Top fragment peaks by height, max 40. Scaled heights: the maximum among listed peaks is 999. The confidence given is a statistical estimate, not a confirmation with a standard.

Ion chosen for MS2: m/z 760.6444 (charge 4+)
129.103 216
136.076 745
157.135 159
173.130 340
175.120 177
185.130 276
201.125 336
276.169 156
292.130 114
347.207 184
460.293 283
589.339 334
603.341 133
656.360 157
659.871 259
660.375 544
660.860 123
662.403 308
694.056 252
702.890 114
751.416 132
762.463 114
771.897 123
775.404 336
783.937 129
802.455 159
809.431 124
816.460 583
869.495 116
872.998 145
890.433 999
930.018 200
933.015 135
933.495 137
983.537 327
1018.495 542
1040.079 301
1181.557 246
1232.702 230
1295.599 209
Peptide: LAEPSQMLKHAVVNLINYQDDAELATR
Certainty: firm, 99%
Modifications: none
Annotation: y1 at 175.120 | y2 at 276.169 | y3 at 347.207 | y4 at 460.293 | y5 at 589.339 | y6 at 660.375 | y7 at 775.404 | y8 at 890.433 | y9 at 1018.495 | y10 at 1181.557 | y11 at 1295.599 | b2 at 185.130 | b13^2 at 702.890 | b15^2 at 816.460 | b16^2 at 872.998 | b17^2 at 930.018 | a2 at 157.135 | int. YQ at 292.130 | immonium Y at 136.076

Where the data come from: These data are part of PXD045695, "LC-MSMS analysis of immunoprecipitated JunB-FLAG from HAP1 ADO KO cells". In terms of species, the sample is from Homo sapiens. The study asks whether N-terminal cysteine proteins are acetylated by NatA or oxidised by the oxygen-sensing enzyme ADO. Here, FLAG-tagged JunB was immunoprecipitated from ADO knockout HAP1 cells treated with control siRNA or siRNA against NAA10 or NAA20, with two biological replicates each. The JunB N-terminal acetylation status was then determined by LC-MS/MS. Digest: trypsin. Tandem mass spectra were obtained on Orbitrap Eclipse by means of HCD fragmentation.